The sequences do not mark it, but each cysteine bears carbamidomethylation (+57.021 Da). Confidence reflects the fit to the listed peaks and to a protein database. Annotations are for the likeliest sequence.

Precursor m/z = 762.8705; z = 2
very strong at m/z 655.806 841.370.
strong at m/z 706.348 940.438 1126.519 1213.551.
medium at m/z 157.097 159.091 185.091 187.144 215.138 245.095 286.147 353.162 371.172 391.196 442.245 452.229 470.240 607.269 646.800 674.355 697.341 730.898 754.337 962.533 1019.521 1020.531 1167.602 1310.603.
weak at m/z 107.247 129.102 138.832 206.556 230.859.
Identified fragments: 391.196 = y3 | 607.269 = y5 | 754.337 = y6 | 841.370 = y7 | 940.438 = y8 | 1126.519 = y9 | 1213.551 = y10 | 1310.603 = y11 | 655.806 = y11(2+) | 215.138 = b2 | 1019.521 = b9 | 646.800 = y11-H2O(2+) | 187.144 = a2 | 157.097 = int(PS-CO) | 185.091 = int(PS) | 353.162 = int(PSW-H2O) | 371.172 = int(PSW) | 470.240 = int(PSWV) | 159.091 = imm. W
Putative peptide: ITPSWVSFTDSER (confidence 0.99)
Mass error: +0.5 ppm | Matched intensity: 75% | Species: Pisum sativum | Precursor neutral mass: 1523.726 Da

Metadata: The biological source of the sample is Lathyrus oleraceus. Experimental condition: material: chloroplast membrane fraction; extract: sucrose gradient membrane fraction, in-gel tryptic digest. Cleaved with trypsin. The instrument used was Orbitrap Eclipse.